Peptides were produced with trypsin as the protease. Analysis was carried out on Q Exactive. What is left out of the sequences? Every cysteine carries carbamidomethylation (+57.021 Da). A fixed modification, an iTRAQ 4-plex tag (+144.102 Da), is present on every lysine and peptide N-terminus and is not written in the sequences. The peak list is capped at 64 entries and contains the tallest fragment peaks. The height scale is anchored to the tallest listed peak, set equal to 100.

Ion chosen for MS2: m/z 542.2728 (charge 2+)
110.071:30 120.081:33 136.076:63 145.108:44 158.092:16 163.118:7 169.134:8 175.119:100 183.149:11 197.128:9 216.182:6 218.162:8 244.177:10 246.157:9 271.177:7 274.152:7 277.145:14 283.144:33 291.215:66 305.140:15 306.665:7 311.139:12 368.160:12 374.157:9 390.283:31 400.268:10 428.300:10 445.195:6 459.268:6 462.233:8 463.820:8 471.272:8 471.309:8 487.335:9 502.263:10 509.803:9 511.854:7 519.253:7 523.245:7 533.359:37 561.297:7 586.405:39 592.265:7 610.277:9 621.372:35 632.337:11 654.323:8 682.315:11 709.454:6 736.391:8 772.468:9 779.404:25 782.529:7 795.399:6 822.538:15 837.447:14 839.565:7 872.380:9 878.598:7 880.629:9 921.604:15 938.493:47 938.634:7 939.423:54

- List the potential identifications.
  CFASLADR, high

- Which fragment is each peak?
  - 175.119: y1
- 561.297: y5
- 632.337: y6
- 779.404: y7
- 305.140: b1
- 523.245: b3
- 610.277: b4
- 158.092: y1-NH3
- 592.265: b4-H2O
- 277.145: a1
- 120.081: imm F
- 145.108: whole tag

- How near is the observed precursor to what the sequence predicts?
  Expected m/z 542.2723; deviation +0.9 ppm.